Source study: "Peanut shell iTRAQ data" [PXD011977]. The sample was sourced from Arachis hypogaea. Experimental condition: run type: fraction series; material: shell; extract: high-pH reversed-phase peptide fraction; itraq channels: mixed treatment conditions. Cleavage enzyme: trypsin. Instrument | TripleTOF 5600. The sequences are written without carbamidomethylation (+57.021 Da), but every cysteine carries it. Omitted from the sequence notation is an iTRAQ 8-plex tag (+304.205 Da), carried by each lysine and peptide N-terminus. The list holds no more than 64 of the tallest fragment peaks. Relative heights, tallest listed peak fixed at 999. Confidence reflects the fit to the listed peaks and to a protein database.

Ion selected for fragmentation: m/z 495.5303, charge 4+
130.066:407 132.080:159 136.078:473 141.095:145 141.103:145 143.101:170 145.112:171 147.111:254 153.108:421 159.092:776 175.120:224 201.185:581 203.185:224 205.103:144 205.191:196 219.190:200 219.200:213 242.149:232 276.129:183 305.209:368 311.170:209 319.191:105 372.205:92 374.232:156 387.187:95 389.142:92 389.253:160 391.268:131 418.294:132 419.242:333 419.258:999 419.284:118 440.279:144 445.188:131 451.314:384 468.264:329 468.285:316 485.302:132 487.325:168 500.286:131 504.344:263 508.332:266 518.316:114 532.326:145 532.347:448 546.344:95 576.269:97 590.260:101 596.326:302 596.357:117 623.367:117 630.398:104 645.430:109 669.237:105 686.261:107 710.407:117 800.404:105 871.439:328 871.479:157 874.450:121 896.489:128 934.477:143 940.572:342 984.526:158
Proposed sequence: YQFGALVWSDGK
Conf.: 0.99
Close rivals: -
Elemental formula: C79[13C]14H139N21[15N]2O24 | Bonds covered: 7 of 11 | From protein: non-specific serine/threonine protein kinase (Ahy_B04g073476, A0A444ZQI3) | Residues: 1749-1760 | Organism: Arachis hypogaea
Ion assignments:
* 136.08 = immonium Y
* 159.09 = immonium W
* 242.15 = int GAL
* 440.28 = a1+
* 451.31 = y1+
* 468.29 = b1+
* 508.33 = y2+
* 596.33 = b2+
* 623.37 = y3+
* 710.41 = y4+
* 896.49 = y5+